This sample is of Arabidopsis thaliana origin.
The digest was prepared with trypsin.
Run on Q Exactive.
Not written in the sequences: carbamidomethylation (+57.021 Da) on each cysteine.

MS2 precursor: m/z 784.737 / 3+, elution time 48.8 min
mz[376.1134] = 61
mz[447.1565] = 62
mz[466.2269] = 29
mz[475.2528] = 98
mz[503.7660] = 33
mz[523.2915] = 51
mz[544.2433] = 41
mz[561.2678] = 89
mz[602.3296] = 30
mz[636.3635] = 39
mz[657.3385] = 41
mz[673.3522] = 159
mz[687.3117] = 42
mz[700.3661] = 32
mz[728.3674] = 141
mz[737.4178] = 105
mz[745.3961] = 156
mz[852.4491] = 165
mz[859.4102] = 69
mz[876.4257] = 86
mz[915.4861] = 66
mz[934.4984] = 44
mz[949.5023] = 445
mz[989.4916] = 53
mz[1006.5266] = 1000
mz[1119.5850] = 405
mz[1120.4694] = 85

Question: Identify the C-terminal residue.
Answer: Lysine, K.

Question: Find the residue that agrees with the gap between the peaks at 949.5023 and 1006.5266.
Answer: Peak-to-peak difference 57.0243; matches glycine (G), residue mass 57.0215.

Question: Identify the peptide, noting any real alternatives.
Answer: NAFDLLAMEDLIGPDTLNYVK (99%)

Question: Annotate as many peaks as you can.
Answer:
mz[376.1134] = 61 none
mz[447.1565] = 62 int. AMED
mz[466.2269] = 29 none
mz[475.2528] = 98 y8(2+)
mz[503.7660] = 33 y9(2+)
mz[523.2915] = 51 y4
mz[544.2433] = 41 b5-NH3
mz[561.2678] = 89 b5
mz[602.3296] = 30 none
mz[636.3635] = 39 y5
mz[657.3385] = 41 none
mz[673.3522] = 159 none
mz[687.3117] = 42 none
mz[700.3661] = 32 none
mz[728.3674] = 141 b7-NH3
mz[737.4178] = 105 y6
mz[745.3961] = 156 b7
mz[852.4491] = 165 y7
mz[859.4102] = 69 b8-NH3
mz[876.4257] = 86 b8
mz[915.4861] = 66 none
mz[934.4984] = 44 none
mz[949.5023] = 445 y8
mz[989.4916] = 53 y9-NH3
mz[1006.5266] = 1000 y9
mz[1119.5850] = 405 y10
mz[1120.4694] = 85 none